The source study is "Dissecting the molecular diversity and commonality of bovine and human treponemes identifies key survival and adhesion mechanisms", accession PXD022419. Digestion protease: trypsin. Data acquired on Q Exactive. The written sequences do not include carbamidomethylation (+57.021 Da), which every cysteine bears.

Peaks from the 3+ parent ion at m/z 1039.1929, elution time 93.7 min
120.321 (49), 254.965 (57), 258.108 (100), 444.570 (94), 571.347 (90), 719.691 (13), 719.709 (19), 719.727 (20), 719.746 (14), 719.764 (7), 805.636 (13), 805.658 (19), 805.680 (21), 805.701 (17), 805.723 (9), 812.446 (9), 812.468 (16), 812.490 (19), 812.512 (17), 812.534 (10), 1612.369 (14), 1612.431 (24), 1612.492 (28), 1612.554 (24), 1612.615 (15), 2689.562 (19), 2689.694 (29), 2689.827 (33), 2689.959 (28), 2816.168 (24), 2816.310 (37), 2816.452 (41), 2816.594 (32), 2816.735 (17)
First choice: ADALVAVTDSDELNM[Oxidation]IICGVAEGIAPDVLK 0.60; other 0.40
Measured neutral mass: 3114.557 Da
Interpreted peaks: 571.35 -> y5 | 812.49 -> y8 | 258.11 -> b3